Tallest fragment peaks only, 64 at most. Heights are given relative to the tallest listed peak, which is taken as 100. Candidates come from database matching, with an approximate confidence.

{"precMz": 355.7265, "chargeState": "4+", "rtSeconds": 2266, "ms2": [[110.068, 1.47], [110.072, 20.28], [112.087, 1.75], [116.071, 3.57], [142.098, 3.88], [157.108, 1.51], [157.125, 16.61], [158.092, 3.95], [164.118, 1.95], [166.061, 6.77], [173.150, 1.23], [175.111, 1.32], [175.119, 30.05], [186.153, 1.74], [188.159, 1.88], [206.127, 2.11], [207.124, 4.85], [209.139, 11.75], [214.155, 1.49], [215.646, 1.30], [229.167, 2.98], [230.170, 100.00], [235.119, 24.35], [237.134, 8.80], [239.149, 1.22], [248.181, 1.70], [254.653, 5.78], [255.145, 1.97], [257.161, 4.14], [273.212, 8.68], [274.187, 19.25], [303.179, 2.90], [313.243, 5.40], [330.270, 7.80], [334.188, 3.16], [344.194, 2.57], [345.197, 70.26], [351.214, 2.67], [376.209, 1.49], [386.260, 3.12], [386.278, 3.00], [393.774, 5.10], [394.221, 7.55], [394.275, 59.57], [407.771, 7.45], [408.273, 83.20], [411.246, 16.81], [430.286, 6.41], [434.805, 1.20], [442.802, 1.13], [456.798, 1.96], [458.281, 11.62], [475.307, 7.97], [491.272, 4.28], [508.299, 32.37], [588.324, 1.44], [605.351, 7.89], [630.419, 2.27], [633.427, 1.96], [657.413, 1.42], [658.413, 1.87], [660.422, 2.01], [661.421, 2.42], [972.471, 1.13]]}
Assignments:
- 175.12: y1
- 274.19: y2
- 411.25: y3
- 206.13: y3^2
- 508.30: y4
- 254.65: y4^2
- 605.35: y5
- 303.18: y5^2
- 345.20: b1
- 458.28: b2
- 408.27: b3^2
- 456.80: b4^2
- 157.11: y1-H2O
- 158.09: y1-NH3
- 257.16: y2-NH3
- 394.22: y3-NH3
- 491.27: y4-NH3
- 588.32: y5-NH3
- 430.29: a2
- 207.12: internal PH-CO
- 209.14: internal HV-CO
- 235.12: internal PH
- 237.13: internal HV
- 334.19: internal PHV
- 110.07: immonium H
- 112.09: immonium R-NH3
- 230.17: whole tag
Suggested sequence: [TMT6plex]-DLK[TMT6plex]PPHVR, probability 0.99
Formula: C59[13C]8H112N16[15N]2O15
Share of listed intensity explained: 73%
Bond coverage: 7 of 7
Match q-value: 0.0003
Observed mass: 1418.877 Da
Order not shown by the fragments: none

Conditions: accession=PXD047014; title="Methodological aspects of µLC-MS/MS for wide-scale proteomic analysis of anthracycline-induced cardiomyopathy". The sample material stems from Oryctolagus cuniculus. Sample conditions: strain: New Zealand White; material: left ventricular myocardium; tmt channels: daunorubicin-treated and saline control, 3 animals each. Protease used: trypsin. The peptide ions were fragmented by HCD; the mass spectrometer was Q Exactive.